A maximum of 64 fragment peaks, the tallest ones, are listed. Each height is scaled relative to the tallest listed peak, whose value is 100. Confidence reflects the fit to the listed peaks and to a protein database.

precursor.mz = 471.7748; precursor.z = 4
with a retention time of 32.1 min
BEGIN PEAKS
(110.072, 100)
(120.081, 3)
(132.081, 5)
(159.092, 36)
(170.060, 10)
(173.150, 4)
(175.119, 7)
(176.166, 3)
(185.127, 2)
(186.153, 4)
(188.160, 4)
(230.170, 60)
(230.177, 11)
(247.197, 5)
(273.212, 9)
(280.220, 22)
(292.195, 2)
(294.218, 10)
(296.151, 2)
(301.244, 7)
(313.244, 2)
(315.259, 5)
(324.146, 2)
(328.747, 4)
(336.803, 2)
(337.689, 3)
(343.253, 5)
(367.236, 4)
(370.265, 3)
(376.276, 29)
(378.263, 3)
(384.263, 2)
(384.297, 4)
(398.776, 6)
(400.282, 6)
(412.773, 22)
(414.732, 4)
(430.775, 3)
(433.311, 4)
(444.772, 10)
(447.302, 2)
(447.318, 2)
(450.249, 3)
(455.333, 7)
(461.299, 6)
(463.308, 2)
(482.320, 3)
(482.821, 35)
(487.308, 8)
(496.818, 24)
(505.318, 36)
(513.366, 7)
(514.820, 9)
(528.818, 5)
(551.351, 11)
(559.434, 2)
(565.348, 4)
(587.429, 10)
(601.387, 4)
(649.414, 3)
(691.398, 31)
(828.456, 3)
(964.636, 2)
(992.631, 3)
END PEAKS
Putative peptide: (tmt)-K(tmt)PM(ox)GPAHWEK(tmt) (0.99)
Formula: C78[13C]12H141N18[15N]3O20S | Explained intensity: 55% | Backbone bonds with an ion: 7 of 9 | Species: Homo sapiens
Ions assigned: 110.072 = imm(H); 159.092 = imm(W); 230.170 = tag ion; 294.218 = b1^2; 296.151 = int(HW-CO); 324.146 = int(HW); 337.689 = y3-NH3^2; 376.276 = y1; 414.732 = y4^2; 444.772 = b4^2; 450.249 = y5^2; 487.308 = y2-H2O; 505.318 = y2; 528.818 = b6^2; 559.434 = a1; 587.429 = b1; 691.398 = y3; 828.456 = y4; 992.631 = b6-CH4SO

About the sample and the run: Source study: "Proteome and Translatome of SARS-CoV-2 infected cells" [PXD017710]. The material is from Homo sapiens. Sample details: run type: fraction series; material: cells; fraction: 7. Cleavage enzyme: trypsin. Acquisition: HCD on Q Exactive HF.